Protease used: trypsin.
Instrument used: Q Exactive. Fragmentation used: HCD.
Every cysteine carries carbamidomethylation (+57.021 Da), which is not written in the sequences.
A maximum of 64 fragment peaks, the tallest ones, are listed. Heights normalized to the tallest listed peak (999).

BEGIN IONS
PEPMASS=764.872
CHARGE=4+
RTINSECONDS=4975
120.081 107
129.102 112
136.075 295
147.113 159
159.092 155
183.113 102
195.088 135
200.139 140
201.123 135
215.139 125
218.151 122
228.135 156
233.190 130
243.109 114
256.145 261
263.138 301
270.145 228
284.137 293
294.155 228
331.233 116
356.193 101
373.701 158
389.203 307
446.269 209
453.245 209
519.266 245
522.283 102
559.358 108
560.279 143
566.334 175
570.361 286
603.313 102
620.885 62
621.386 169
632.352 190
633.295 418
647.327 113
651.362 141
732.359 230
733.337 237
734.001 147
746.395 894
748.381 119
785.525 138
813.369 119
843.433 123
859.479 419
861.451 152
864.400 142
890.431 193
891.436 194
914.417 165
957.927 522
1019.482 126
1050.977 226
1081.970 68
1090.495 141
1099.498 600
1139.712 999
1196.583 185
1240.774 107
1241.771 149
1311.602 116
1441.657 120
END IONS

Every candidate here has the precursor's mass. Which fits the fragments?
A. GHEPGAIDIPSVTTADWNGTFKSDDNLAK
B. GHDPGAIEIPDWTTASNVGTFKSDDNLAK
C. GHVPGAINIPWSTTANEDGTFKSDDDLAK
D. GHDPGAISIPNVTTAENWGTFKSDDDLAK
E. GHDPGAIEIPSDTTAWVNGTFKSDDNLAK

Answer: C (GHVPGAINIPWSTTANEDGTFKSDDDLAK).

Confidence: confident, 99%
Fragment ions:
120.081: Imm-F
129.102: y1-H2O
147.113: y1
159.092: Imm-W
195.088: b2
200.139: y2-H2O
201.123: y2-NH3
218.151: y2
228.135: IN internal
256.145: PW-CO internal
284.137: PW internal
294.155: b3
331.233: y3
356.193: GAIN internal
373.701: b8 2+
453.245: PGAIN internal
519.266: b6
566.334: PGAINI internal
632.352: b7
733.337: y20 3+
746.395: b8
813.369: y15 2+
859.479: b9
891.436: y8
914.417: y17 2+
957.927: y18 2+
1050.977: y19 2+
1090.495: y20-H2O 2+
1099.498: y20 2+
1196.583: y11
1311.602: y12